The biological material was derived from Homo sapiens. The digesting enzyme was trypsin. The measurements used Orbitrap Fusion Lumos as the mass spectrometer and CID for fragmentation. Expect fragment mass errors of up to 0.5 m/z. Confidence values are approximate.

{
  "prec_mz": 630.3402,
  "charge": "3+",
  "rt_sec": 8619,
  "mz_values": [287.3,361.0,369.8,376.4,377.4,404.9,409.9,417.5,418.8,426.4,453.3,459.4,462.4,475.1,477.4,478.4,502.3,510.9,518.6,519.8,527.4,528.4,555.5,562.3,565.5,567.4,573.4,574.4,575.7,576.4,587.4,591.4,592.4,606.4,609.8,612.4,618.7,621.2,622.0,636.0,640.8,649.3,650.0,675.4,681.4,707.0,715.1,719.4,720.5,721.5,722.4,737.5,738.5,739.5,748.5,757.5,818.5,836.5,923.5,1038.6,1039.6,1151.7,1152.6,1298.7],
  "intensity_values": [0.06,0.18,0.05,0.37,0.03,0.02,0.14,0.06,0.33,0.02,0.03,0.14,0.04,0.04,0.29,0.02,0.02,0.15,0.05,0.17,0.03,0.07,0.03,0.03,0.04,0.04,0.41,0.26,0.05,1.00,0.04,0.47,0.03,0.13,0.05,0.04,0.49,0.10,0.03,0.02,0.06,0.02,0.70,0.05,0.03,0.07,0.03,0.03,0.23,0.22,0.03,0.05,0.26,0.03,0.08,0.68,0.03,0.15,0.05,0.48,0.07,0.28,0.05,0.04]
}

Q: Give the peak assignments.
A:
376.4	y1
477.4	y2
591.4	y3
738.5	y4
426.4	y5^2
527.4	y7^2
737.5	b4
836.5	b5
418.8	b5^2
923.5	b6
462.4	b6^2
1038.6	b7
519.8	b7^2
1151.7	b8
576.4	b8^2
1298.7	b9
650.0	b9^2
707.0	b10^2
757.5	b11^2
459.4	y2-18
573.4	y3-18
720.5	y4-18
719.4	b4-18
818.5	b5-18
453.3	b6-18^2
510.9	b7-18^2
567.4	b8-18^2
640.8	b9-18^2
748.5	b11-18^2
377.4	y1 13C
478.4	y2 13C
592.4	y3 13C
739.5	y4 13C
1039.6	b7 13C

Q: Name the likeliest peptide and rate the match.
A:
1) [+229.1629]-QYESVSDLFNTK[+229.1629] (confidence 0.99)

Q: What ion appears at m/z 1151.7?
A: The ion at m/z 1151.7 is b8, corresponding to the first 8 residues (QYESVSDL), charge 1+.

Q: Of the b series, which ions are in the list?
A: b4, b5, b6, b7, b8, b9, b10 and b11.

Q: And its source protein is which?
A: Nesprin-2 (SYNE2, Q8WXH0), residues 1817 to 1828.